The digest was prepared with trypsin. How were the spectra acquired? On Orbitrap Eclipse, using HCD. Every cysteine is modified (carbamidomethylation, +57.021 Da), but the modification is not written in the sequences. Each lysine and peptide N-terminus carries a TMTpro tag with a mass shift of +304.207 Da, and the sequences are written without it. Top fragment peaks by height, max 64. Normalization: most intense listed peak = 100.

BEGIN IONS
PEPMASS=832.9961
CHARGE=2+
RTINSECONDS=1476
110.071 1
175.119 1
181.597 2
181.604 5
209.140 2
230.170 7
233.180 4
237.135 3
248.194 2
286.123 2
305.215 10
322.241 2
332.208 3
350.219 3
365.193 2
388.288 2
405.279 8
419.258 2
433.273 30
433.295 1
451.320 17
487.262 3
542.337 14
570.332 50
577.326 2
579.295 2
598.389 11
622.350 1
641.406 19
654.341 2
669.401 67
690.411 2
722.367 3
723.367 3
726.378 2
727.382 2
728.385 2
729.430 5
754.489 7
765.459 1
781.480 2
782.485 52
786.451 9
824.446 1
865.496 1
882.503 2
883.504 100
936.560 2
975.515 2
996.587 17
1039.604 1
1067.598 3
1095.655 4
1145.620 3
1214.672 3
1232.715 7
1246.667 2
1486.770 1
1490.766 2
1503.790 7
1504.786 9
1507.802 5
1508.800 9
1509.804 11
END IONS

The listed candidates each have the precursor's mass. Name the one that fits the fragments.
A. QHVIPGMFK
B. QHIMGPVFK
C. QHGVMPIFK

Best fit: A
Matched b and y ions by option: 15 for A, 8 for B and 8 for C.

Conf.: near certain, 99%
Peaks accounted for: y5 (883.504); b3 (669.401); b4 (782.485); b2 (570.332); b1 (433.273); a3 (641.406); y6 (996.587); y1 (451.320); a2 (542.337); y2 (598.389); cleaved tag (305.215); y4 (786.451); a1 (405.279); a4 (754.489); y8 (1232.715); y3 (729.430); y7 (1095.655); b7 (1067.598); internal-HVI (350.219); internal-HV (237.135); b8 (1214.672); internal-HV-CO (209.140); internal-PGM (286.123); b6 (936.560); imm. H (110.071); a7 (1039.604); b4-NH3 (765.459)